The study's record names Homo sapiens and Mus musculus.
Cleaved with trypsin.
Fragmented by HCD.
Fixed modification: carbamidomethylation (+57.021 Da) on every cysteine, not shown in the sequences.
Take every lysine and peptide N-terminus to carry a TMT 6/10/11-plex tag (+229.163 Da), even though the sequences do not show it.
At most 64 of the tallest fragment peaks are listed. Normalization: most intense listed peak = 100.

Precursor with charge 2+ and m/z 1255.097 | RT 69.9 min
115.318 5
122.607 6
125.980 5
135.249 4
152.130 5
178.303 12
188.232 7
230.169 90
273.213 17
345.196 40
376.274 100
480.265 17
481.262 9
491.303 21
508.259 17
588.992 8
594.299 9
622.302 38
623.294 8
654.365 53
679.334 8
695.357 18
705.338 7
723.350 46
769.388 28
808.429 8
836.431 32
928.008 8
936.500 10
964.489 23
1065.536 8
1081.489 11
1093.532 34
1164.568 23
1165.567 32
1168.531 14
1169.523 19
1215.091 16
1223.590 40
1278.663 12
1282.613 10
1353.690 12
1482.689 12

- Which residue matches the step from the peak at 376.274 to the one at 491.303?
  Here the gap is 115.029, a match for aspartate (D) with its residue mass of 115.027.

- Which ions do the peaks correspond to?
  y_1 at 376.274 | whole tag at 230.169 | y_3 at 654.365 | b_4 at 723.350 | b_1 at 345.196 | b_3 at 622.302 | b_7 at 1093.532 | b_8 M+1 at 1165.567 | b_5 at 836.431 | y_4 at 769.388 | b_6 at 964.489 | b_8 at 1164.568 | y_2 at 491.303 | a_4 at 695.357 | a_2 at 480.265 | b_2 at 508.259 | y_8-CH4SO at 1168.531 | a_6 at 936.500 | a_7 at 1065.536 | b_4-H2O at 705.338

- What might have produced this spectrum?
  - DYNTLQEALSNM[Oxidation]DDYDK 99%

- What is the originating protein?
  Integrator complex subunit 14 (INTS14, Q96SY0, Homo sapiens), residues 69 to 85; number of other genes with the same peptide: 1.

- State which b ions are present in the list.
  b1, b2, b3, b4, b5, b6, b7 and b8.